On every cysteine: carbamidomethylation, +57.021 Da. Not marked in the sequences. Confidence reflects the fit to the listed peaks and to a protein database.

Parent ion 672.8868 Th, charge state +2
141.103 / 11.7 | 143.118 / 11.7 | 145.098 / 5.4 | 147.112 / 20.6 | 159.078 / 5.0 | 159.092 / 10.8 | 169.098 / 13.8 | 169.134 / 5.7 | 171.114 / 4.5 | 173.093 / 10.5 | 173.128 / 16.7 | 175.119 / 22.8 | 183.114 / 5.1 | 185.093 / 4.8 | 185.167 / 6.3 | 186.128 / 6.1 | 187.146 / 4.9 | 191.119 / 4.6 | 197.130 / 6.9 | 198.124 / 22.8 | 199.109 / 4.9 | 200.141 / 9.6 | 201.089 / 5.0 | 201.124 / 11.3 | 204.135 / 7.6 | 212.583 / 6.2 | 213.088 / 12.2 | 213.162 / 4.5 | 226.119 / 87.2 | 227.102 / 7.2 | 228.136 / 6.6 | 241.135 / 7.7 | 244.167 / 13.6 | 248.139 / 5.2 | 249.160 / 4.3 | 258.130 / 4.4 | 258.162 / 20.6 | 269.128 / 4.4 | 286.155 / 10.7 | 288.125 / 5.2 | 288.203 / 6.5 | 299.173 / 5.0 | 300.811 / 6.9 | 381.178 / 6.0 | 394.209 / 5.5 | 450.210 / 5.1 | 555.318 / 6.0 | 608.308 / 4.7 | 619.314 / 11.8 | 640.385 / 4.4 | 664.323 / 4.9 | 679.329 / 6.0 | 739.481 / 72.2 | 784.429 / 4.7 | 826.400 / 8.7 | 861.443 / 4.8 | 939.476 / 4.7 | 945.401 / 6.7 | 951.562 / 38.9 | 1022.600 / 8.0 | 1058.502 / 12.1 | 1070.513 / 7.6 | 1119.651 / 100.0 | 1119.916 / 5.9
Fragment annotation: 175.119 y1 +R; 739.481 y6; 951.562 y8 +PD; 1022.600 y9 +A; 1119.651 y10 +P; 226.119 b2 +PQ; 394.209 b4 +PA; 198.124 a2; 141.103 PA-CO internal; 169.098 PA internal; 185.093 PD-CO internal; 213.088 PD internal; 381.178 PAPD internal
Possible peptides: {"PQPAPDPLLLQR": "85%"}
PTMs: none | Molecular formula: C61H101N17O17 | Share of listed intensity explained: 52% | Backbone bonds with an ion: 5 of 11 | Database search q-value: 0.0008 | Organism: Rattus norvegicus | Neutral mass: 1343.759 Da

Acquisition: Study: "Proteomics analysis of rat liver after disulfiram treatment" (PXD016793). Organism(s): Rattus norvegicus. Conditions of this sample: strain: Sprague-Dawley; material: liver; treatment: disulfiram; dose: 100 mg/kg body weight; medium: standard diet; time: 12 weeks. Proteolysis: trypsin. Spectra were recorded on Q Exactive using HCD fragmentation.